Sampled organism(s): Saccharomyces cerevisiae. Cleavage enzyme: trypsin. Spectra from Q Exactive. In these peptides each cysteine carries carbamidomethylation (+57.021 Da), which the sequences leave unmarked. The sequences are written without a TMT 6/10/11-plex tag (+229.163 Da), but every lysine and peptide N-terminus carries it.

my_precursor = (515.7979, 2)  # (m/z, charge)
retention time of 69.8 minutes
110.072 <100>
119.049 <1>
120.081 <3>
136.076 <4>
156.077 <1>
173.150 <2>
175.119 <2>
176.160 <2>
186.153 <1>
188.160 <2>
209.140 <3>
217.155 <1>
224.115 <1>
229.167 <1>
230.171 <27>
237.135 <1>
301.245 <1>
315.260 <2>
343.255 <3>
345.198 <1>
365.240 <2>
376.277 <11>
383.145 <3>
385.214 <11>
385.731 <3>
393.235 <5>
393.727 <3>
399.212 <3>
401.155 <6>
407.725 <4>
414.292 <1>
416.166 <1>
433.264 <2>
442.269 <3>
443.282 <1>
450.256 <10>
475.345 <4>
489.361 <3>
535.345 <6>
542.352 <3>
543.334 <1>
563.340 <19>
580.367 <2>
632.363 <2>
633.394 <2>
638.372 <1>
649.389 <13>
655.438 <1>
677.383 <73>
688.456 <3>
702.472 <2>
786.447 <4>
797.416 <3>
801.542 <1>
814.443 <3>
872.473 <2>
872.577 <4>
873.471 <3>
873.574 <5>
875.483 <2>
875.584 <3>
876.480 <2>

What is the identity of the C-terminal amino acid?
Valine, i.e. V.

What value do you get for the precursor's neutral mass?
Evaluating 2 × (m/z − 1.00728) gives 1029.581 Da.

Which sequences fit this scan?
YGLNHVV
Reliability: 0.85
Runners-up: -

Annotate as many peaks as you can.
110.072: imm H
136.076: imm Y
209.140: internal HV-28
217.155: y2
230.171: whole tag
237.135: internal HV
365.240: a1
393.235: b1
399.212: b5-17^2
407.725: b5^2
450.256: b2
535.345: a3
563.340: b3
649.389: a4
677.383: b4
786.447: a5
797.416: b5-17
814.443: b5

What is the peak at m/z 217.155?
m/z: 217.155 | Ion: y2 | Description: the last 2 residues (VV), charge 1+

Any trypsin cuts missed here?
None present.

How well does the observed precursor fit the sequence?
The m/z should be 515.7978 in theory, so the error is +0.2 ppm.

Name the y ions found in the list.
y2.